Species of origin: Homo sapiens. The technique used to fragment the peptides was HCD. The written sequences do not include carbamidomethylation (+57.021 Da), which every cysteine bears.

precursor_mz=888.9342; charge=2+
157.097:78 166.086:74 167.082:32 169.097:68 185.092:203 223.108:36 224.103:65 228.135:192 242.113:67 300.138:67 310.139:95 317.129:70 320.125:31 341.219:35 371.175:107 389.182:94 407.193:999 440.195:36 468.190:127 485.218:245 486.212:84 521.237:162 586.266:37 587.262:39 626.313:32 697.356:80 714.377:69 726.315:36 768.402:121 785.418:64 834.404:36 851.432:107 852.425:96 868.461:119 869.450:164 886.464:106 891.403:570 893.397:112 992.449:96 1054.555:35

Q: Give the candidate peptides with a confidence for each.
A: LNLSNTAATPAMANPSGF
Assignment confidence: 0.99

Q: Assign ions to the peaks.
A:
407.19: y4
891.40: y9
485.22: internal-PAMAN
185.09: internal-PS
228.14: b2
521.24: y5
868.46: b9-H2O
371.18: internal-PAMA
886.46: b9
992.45: y10
310.14: y3
389.18: y4-H2O
697.36: b7-NH3
157.10: internal-PS-CO
166.09: y1
317.13: internal-MAN
714.38: b7
169.10: internal-PA
300.14: internal-PAM
242.11: internal-PSG
224.10: internal-PSG-H2O
785.42: b8
223.11: y2
341.22: b3
1054.56: b11
626.31: b6-NH3
167.08: internal-PS-H2O

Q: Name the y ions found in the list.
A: y1, y2, y3, y4, y5, y9 and y10.

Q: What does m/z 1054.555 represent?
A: At m/z 1054.555 the ion is b11, which denotes the first 11 residues (LNLSNTAATPA), charge 1+.

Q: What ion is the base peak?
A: At m/z 407.193: y4, corresponding to the last 4 residues (PSGF), charge 1+.